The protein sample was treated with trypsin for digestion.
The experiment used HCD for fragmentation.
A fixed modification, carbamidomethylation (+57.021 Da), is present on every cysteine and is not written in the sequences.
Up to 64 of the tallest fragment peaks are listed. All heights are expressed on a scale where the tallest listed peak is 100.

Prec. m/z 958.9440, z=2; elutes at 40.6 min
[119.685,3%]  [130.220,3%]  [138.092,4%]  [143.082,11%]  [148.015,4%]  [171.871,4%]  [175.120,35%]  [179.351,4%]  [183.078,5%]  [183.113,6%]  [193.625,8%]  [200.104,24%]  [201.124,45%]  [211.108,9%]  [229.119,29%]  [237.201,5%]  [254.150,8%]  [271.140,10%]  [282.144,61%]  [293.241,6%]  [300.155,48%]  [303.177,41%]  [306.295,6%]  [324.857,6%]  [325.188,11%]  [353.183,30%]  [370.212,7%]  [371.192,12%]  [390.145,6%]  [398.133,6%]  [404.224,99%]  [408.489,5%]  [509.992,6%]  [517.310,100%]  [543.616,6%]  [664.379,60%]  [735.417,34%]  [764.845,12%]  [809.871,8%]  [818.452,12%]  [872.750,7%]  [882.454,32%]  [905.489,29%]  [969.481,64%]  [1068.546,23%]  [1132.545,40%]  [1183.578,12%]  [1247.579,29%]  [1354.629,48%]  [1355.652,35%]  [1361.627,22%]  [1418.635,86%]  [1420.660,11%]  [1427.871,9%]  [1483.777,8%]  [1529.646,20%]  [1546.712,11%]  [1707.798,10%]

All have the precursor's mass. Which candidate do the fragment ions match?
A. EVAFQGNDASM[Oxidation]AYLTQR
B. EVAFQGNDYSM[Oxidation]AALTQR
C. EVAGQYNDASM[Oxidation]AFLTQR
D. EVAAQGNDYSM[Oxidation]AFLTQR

It's D: EVAAQGNDYSM[Oxidation]AFLTQR. How many b and y ions match? 6 for A, 6 for B, 10 for C and 16 for D.

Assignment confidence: 99%
Peak annotations:
ion	m/z
internal AA	143.08
y1	175.12
internal AQ	200.10
a2	201.12
b2-H2O	211.11
b2	229.12
internal AAQ	271.14
b3-H2O	282.14
b3	300.16
y2	303.18
b4-H2O	353.18
internal VAAQ	370.21
b4	371.19
y3	404.22
y4	517.31
y5	664.38
y6	735.42
y13-H2O^2	764.85
y7-CH4SO	818.45
y7	882.45
y8-CH4SO	905.49
y8	969.48
y9-CH4SO	1068.55
y9	1132.55
y10-CH4SO	1183.58
y10	1247.58
y11	1361.63
y12	1418.64
y13	1546.71